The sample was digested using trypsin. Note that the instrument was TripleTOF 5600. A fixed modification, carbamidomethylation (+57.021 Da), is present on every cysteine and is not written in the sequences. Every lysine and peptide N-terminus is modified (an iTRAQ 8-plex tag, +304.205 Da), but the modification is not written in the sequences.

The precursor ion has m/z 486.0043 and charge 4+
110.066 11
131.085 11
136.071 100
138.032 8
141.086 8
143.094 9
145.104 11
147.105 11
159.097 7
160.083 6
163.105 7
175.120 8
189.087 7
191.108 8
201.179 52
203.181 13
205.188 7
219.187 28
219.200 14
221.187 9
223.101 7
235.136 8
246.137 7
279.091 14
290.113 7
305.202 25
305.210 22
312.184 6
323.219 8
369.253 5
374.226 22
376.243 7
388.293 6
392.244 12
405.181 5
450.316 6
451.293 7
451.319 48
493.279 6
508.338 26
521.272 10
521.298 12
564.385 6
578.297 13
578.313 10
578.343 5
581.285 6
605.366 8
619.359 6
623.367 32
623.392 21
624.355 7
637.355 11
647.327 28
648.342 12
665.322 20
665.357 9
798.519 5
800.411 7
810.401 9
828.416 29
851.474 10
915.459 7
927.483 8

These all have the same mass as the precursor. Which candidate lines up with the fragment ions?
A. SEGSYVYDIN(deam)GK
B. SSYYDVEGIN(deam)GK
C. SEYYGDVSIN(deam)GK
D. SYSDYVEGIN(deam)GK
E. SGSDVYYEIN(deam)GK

Final answer: A, SEGSYVYDIN(deam)GK. Ion matches (b and y): 9 for A, 5 for B, 5 for C, 5 for D and 5 for E.

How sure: confident, 99%
Assignments:
451.319	y1
508.338	y2
623.367	y3
312.184	y3++
851.474	y5
392.244	b1
578.313	b3
828.416	b5
927.483	b6
647.327	b4-H2O
810.401	b5-H2O
800.411	a5
305.210	intact tag